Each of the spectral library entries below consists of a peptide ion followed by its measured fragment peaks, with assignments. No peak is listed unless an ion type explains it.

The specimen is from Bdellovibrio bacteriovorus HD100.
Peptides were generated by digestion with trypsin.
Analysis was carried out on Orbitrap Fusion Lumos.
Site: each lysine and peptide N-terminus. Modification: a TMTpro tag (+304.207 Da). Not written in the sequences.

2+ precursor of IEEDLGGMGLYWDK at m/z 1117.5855
305.214 23 tag ion
390.303 27 a(1)
418.297 61 b(1)
451.319 100 y(1)
547.341 22 b(2)
566.346 40 y(2)
676.381 14 b(3)
752.425 53 y(3)
791.408 78 b(4)
904.491 36 b(5)
915.487 41 y(4)
961.515 28 b(6)
1018.535 29 b(7)
1085.592 36 y(6)
1108.584 10 precursor-H2O 2+
1121.580 8 a(8)
1149.567 30 b(8)
1206.595 36 b(9)
1216.623 11 y(7)
1273.663 13 y(8)
1319.681 21 b(10)
1330.679 27 y(9)
1443.772 18 y(10)
1454.744 7 a(11)
1482.745 18 b(11)
1816.871 10 y(13)
Chance of being right: 99%